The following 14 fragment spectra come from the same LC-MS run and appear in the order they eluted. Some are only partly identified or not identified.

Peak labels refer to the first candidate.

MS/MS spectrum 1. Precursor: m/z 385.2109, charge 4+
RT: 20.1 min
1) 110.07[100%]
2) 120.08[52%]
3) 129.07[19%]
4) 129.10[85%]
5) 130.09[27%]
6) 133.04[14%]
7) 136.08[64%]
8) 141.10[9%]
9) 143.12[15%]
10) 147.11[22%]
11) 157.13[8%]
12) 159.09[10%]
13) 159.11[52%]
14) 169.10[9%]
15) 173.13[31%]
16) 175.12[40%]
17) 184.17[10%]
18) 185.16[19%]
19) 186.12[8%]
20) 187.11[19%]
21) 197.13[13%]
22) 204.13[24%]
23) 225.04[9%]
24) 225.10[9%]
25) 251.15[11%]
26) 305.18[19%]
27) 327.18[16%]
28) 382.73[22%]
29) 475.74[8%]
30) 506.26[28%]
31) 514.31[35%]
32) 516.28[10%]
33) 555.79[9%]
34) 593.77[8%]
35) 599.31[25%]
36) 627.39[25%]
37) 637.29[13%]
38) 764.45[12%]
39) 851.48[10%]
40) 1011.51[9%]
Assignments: none
Likeliest peptide: not identified

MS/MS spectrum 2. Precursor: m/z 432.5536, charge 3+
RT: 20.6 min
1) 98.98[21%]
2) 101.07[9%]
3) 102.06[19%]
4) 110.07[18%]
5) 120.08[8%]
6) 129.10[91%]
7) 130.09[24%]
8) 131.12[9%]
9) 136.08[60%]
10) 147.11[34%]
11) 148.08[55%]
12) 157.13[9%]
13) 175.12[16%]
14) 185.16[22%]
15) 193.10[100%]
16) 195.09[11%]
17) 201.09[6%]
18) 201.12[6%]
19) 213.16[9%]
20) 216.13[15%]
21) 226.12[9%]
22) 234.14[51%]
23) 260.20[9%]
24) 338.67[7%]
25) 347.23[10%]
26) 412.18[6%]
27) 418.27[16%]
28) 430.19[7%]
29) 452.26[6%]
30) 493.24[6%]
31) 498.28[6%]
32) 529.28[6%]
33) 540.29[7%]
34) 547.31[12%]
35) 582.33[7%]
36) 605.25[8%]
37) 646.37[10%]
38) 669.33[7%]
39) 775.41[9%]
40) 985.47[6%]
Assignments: 147.11 y1; 234.14 y2; 347.23 y3; 418.27 y4; 547.31 y5; 646.37 y6; 775.41 y7; 452.26 y8²⁺; 129.10 y1-H2O; 130.09 y1-NH3; 216.13 y2-H2O; 201.12 y4-NH3²⁺; 193.10 a1; 201.09 int EA; 430.19 int GDKE; 102.06 imm. E; 136.08 imm. Y
Likeliest peptide: [Carbamidomethyl]-YGDKEVEAISK
Match probability: 65%
Not ruled out: YGD[Carbamidomethyl]KEVEAISK [10%]

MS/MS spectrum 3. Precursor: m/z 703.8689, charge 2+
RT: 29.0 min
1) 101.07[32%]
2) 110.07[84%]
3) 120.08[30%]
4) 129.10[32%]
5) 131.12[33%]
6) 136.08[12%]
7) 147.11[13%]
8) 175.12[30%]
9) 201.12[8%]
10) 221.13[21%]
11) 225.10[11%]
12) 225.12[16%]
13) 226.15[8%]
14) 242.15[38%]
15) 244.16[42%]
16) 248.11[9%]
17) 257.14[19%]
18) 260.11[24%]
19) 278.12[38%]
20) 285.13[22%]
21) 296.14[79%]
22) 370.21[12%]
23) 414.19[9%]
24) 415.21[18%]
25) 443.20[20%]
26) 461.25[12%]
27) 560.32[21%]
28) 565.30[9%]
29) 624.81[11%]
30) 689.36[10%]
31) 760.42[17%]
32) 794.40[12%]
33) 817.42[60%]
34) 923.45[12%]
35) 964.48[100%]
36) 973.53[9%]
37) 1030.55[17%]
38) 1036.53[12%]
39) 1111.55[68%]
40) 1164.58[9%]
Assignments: 147.11 y1; 244.16 y2; 565.30 y5; 794.40 y7; 923.45 y8; 1036.53 y9; 1164.58 y10; 242.15 b2; 370.21 b3; 129.10 y1-H2O; 226.15 y2-H2O; 225.12 b2-NH3; 101.07 imm. Q; 136.08 imm. Y
Likeliest peptide: LQQLETQTGYPK as its M+1 isotope
Match probability: 99%
Chemical formula: C62H100N16O21

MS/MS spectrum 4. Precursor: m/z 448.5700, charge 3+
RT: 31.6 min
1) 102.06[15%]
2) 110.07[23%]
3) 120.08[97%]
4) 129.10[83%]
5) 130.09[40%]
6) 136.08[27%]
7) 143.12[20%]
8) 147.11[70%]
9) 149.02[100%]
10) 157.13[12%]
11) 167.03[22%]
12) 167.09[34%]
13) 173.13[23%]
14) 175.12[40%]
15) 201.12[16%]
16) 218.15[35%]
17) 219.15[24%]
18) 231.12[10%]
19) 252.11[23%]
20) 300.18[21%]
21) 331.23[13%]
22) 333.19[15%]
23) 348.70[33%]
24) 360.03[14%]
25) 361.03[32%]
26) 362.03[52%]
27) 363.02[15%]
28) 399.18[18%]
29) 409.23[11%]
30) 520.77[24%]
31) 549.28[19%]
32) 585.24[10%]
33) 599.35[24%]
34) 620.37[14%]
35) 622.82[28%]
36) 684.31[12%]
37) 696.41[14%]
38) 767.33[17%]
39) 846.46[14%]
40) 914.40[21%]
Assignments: 147.11 y1; 218.15 y2; 331.23 y3; 846.46 y8; 520.77 y9²⁺; 549.28 y10²⁺; 622.82 y11²⁺; 684.31 b6; 129.10 y1-H2O; 130.09 y1-NH3; 201.12 y2-NH3; 219.15 a2; 399.18 int FGH[Carbamidomethyl]; 102.06 imm. E; 110.07 imm. H; 120.08 imm. F
Likeliest peptide: VFGH[Carbamidomethyl]ADVTELAK
Match probability: 85%
Chemical formula: C60H94N16O19

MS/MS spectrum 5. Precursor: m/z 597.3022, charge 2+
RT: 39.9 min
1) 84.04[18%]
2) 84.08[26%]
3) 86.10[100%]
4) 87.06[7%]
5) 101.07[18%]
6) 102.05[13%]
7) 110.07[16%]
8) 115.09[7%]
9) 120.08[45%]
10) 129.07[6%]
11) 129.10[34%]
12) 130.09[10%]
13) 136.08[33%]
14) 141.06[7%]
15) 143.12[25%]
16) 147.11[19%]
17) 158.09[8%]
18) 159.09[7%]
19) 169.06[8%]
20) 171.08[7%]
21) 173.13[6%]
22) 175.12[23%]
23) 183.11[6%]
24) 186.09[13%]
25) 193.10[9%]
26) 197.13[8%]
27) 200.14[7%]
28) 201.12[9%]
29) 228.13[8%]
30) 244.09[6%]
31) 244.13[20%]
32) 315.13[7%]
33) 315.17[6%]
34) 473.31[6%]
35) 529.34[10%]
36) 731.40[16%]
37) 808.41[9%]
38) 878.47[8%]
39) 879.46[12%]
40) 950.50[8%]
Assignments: 175.12 y1; 529.34 y5; 731.40 y7; 878.47 y8; 186.09 b2; 315.13 b3; 169.06 b2-NH3; 158.09 a2; 84.04 imm. E-H2O; 86.10 imm. L/I; 87.06 imm. N; 102.05 imm. E; 120.08 imm. F
Likeliest peptide: ANEFSDIAVAR as its M+1 isotope
Match probability: 99%
Chemical formula: C51H81N15O18

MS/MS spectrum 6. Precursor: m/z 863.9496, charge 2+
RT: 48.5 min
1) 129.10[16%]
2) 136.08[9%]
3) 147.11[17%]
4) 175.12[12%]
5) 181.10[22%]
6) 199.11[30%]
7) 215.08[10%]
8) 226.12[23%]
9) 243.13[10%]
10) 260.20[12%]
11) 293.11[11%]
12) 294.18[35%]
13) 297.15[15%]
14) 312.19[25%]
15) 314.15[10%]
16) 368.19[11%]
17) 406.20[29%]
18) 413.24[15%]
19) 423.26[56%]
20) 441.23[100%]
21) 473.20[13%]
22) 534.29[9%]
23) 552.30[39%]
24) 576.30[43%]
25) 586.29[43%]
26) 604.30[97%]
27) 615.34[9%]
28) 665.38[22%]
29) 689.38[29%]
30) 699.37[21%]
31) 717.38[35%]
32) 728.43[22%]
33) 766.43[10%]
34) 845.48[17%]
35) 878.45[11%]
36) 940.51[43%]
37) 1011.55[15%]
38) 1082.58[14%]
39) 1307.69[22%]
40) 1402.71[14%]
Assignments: 175.12 y1; 615.34 y5; 728.43 y6; 940.51 y8; 1011.55 y9; 1082.58 y10; 1307.69 y12; 215.08 b2-H2O; 314.15 b3-H2O
Likeliest peptide: MTVSPQAAPDLPETIR as its M+1 isotope
Match probability: 90%
Chemical formula: C74H124N20O25S

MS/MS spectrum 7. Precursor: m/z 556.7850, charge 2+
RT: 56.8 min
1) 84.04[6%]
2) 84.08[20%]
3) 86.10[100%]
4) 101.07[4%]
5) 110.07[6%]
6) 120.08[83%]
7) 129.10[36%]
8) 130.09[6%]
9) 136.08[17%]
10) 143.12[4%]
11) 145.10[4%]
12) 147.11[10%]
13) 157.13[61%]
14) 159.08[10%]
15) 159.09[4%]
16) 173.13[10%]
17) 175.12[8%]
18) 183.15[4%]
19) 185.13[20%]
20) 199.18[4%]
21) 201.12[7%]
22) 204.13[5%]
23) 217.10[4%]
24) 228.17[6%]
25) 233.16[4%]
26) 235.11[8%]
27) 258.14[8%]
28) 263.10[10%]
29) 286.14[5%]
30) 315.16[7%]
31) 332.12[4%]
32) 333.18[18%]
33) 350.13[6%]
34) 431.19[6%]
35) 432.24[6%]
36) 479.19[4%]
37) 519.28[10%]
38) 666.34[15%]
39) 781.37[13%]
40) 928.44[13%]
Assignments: 147.11 y1; 333.18 y2; 432.24 y3; 519.28 y4; 666.34 y5; 781.37 y6; 928.44 y7; 185.13 b2; 129.10 y1-H2O; 130.09 y1-NH3; 315.16 y2-H2O; 157.13 a2; 217.10 int FS-H2O; 235.11 int FS; 258.14 int VE[Carbamidomethyl]-CO; 263.10 int FD; 286.14 int VE[Carbamidomethyl]; 332.12 int DFS-H2O; 350.13 int DFS; 84.08 imm. K-NH3; 86.10 imm. L/I; 120.08 imm. F
Likeliest peptide: ALFDFSVE[Carbamidomethyl]K
Match probability: 75%

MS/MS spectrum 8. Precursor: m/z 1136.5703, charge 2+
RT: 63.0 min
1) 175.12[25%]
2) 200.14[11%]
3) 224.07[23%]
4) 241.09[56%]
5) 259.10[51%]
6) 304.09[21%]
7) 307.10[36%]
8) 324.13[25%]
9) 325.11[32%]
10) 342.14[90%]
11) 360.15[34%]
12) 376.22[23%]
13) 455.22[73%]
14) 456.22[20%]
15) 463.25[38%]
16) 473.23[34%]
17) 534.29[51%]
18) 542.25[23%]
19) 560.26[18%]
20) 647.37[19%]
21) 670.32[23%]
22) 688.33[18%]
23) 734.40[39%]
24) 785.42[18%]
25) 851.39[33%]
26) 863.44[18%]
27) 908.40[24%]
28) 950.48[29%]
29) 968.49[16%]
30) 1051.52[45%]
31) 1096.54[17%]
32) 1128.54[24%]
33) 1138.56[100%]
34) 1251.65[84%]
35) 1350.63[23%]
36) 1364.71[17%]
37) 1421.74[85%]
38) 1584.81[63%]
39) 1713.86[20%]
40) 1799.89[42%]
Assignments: 376.22 y4; 463.25 y5; 534.29 y6; 647.37 y7; 734.40 y8; 863.44 y9; 950.48 y10; 1051.52 y11; 1138.56 y12; 1251.65 y13; 1364.71 y14; 1421.74 y15; 1584.81 y16; 1799.89 y18; 259.10 b2; 360.15 b3; 473.23 b4; 560.26 b5; 688.33 b6; 851.39 b7; 908.40 b8; 200.14 y2-H2O; 241.09 b2-H2O; 342.14 b3-H2O; 455.22 b4-H2O; 542.25 b5-H2O; 670.32 b6-H2O
Likeliest peptide: [Carbamidomethyl]-NSTLSQYGILSTSESIASSAAK
Match probability: 75%

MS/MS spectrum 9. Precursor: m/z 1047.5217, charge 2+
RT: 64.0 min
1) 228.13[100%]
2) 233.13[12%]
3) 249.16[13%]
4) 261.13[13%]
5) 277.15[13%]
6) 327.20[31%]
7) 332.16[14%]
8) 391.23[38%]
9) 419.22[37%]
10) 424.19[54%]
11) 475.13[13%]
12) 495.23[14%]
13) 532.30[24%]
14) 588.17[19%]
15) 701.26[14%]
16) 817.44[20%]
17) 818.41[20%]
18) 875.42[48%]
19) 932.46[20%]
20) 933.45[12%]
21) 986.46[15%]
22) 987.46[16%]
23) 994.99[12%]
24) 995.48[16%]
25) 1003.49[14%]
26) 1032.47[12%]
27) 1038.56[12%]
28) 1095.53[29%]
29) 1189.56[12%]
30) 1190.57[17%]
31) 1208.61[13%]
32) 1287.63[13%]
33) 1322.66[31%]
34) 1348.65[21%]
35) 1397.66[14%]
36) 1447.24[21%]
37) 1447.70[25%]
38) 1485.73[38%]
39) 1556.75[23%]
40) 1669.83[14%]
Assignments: 419.22 y4; 532.30 y5; 817.44 y8; 932.46 y9; 1095.53 y10; 1208.61 y11; 1322.66 y12; 1485.73 y13; 1556.75 y14; 1669.83 y15; 277.15 b2; 424.19 b3; 249.16 a2; 332.16 int M[Oxidation]IA; 495.23 int YM[Oxidation]IA
Likeliest peptide: LYM[Oxidation]IAYNLYDGEVLSQGK as its M+1 isotope
Match probability: 99%
Chemical formula: C95H145N21O30S

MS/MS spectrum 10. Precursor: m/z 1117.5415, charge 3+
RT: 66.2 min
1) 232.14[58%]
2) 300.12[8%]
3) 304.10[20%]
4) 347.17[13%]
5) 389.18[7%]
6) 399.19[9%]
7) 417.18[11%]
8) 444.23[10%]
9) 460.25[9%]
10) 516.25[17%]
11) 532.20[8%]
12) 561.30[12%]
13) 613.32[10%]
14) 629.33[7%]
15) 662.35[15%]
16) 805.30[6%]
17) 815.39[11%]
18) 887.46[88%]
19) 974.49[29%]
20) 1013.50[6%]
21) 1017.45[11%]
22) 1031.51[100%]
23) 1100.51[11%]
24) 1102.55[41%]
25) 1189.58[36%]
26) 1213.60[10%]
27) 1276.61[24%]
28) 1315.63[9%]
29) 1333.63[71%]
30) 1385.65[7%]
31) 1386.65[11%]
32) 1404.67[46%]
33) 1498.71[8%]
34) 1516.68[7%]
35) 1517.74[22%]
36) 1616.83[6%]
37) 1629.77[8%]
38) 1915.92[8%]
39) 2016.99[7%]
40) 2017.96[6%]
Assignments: none
Likeliest peptide: none found

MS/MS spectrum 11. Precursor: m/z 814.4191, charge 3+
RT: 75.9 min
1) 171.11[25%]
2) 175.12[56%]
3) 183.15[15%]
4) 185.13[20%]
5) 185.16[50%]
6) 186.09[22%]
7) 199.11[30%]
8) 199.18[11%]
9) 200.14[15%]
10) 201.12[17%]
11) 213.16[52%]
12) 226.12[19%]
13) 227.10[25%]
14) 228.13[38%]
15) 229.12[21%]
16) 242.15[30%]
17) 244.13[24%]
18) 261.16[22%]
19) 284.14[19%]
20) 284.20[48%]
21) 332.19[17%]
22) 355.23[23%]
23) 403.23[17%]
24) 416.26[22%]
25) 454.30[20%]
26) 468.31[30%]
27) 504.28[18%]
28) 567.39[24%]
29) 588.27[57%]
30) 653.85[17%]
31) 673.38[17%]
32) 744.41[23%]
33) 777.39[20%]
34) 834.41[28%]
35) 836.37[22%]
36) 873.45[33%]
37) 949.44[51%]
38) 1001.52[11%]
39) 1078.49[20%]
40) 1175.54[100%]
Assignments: 261.16 y2; 332.19 y3; 403.23 y4; 504.28 y5; 777.39 y7; 834.41 y8; 949.44 y9; 1078.49 y10; 1175.54 y11; 588.27 y11²⁺; 213.16 b2; 284.20 b3; 454.30 b5; 567.39 b6; 244.13 y2-NH3; 185.16 a2; 171.11 int VA; 185.13 int AL; 186.09 int AN; 199.11 int TP; 201.12 int LD-CO; 227.10 int PE; 229.12 int LD; 242.15 int AVA; 284.14 int PW; 355.23 int AVAL
Likeliest peptide: LVAVALLDSPWTPEN[Deamidated]GC[Carbamidomethyl]LTAANK
Match probability: 98%
Chemical formula: C108H173N27O35S

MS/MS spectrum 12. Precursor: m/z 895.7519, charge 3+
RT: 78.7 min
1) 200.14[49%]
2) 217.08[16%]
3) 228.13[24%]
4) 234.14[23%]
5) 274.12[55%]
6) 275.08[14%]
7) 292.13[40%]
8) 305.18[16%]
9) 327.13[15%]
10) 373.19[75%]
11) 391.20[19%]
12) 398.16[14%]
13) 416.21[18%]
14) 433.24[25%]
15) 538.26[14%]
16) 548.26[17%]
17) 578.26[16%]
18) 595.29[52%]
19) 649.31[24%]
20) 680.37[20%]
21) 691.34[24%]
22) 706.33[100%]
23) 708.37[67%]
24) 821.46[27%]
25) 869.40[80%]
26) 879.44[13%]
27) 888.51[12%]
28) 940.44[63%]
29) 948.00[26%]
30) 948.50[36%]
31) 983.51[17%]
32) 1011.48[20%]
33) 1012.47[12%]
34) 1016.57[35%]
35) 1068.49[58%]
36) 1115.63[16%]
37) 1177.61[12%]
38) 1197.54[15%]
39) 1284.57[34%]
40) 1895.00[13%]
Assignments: 234.14 y2; 305.18 y3; 433.24 y4; 548.26 y5; 649.31 y6; 706.33 y7; 869.40 y8; 940.44 y9; 1011.48 y10; 1068.49 y11; 1197.54 y12; 1284.57 y13; 292.13 b2; 391.20 b3; 538.26 b4; 595.29 b5; 708.37 b6; 821.46 b7; 416.21 y4-NH3; 274.12 b2-H2O; 373.19 b3-H2O; 680.37 a6; 217.08 int SE
Likeliest peptide: [Carbamidomethyl]-FSVFGLIGDGTSYSEGAAYGTDQASK
Match probability: 75%

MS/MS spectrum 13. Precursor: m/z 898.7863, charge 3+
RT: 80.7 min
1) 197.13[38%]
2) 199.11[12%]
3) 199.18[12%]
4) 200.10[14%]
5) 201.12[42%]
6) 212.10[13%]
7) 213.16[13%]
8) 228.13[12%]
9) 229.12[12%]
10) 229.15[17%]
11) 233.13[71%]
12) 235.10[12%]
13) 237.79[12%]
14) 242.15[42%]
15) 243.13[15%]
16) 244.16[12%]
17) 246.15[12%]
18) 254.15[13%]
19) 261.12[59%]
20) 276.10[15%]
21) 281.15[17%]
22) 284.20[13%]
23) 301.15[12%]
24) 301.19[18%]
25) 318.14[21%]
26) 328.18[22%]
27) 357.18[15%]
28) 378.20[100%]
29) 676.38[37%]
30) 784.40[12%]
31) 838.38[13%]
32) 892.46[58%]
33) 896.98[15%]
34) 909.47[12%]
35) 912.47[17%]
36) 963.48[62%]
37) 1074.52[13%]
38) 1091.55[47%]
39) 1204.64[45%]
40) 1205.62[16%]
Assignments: 246.15 y2; 676.38 y6; 892.46 y8; 963.48 y9; 1091.55 y10; 1204.64 y11; 243.13 b2; 357.18 b3; 1074.52 y10-NH3; 301.15 int QAT
Likeliest peptide: IENQEGLENYDAILQATDSIMVAR as its M+1 isotope
Match probability: 85%
Not ruled out: IENQEGLEN[Deamidated]YDAILQATDSIMVAR [5%]
Chemical formula: C114H185N31O42S

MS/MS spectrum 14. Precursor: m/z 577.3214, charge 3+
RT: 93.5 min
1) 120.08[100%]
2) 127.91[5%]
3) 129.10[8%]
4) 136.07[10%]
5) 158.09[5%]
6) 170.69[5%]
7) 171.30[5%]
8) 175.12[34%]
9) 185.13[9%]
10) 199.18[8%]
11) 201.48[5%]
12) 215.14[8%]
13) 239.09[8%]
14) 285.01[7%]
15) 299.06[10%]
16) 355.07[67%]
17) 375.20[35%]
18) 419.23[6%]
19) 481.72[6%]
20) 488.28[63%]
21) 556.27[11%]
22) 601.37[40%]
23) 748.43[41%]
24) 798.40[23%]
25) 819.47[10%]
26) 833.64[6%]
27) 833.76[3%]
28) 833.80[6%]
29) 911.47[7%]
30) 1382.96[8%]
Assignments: 175.12 y1; 375.20 y3; 488.28 y4; 601.37 y5; 748.43 y6; 819.47 y7; 556.27 b6; 798.40 b8; 911.47 b9; 158.09 y1-NH3; 185.13 int AL; 120.08 imm. F
Likeliest peptide: LN[Deamidated]GAQALELAFLIAER
Match probability: 90%
Chemical formula: C78H128N20O24

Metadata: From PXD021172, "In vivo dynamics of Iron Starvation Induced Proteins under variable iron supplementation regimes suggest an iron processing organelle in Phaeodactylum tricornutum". Source organism: Phaeodactylum tricornutum. Sample conditions: material: cells. enzyme=trypsin. The peptides were measured on Q Exactive Plus.